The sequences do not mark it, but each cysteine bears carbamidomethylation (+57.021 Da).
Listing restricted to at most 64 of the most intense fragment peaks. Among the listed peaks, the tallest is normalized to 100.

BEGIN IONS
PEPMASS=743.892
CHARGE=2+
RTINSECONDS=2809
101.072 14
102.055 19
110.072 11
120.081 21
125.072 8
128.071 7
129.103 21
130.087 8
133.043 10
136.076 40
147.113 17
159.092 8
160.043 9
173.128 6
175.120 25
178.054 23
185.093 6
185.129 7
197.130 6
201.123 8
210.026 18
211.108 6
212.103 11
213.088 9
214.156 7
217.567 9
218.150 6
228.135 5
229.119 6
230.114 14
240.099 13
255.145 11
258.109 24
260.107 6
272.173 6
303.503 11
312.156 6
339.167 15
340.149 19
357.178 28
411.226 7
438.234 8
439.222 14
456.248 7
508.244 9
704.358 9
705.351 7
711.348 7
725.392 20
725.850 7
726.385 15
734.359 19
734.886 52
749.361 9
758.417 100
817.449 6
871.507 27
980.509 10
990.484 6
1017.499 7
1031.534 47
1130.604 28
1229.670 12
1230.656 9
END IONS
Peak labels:
- y1 +R, 175.120
- y7, 758.417
- y8 +L, 871.507
- y9 +C, 1031.534
- y10 +V, 1130.604
- y11 +V, 1229.670
- b2 +QE, 258.109
- b3 +V, 357.178
- b4 +V, 456.248
- b2-H2O, 240.099
- b3-H2O, 339.167
- b3-NH3, 340.149
- b4-H2O, 438.234
- b4-NH3, 439.222
- b6-H2O, 711.348
- a1, 101.072
- a2, 230.114
- prec-H2O(2+), 734.886
- int(PS), 185.093
- int(EV-CO), 201.123
- int(EV-H2O), 211.108
- int(EV), 229.119
- int(VC), 260.107
- imm E, 102.055
- imm C(cam), 133.043
Best hit: QEVVCLPSNATLR
Reliability: high
Alternatives: none close
Modifications: only the fixed ones
Chemical formula: C62H107N19O21S
Calculated mass: 1485.7610 Da
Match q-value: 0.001
From protein: CBS domain-containing protein (KB449_31435, A0ABT6TRK9)
Residues: 11-23

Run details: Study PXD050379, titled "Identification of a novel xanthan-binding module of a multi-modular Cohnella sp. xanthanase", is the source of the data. The specimen is from Cohnella sp. Peptides were produced with trypsin as the protease. Acquired on Q Exactive HF with HCD.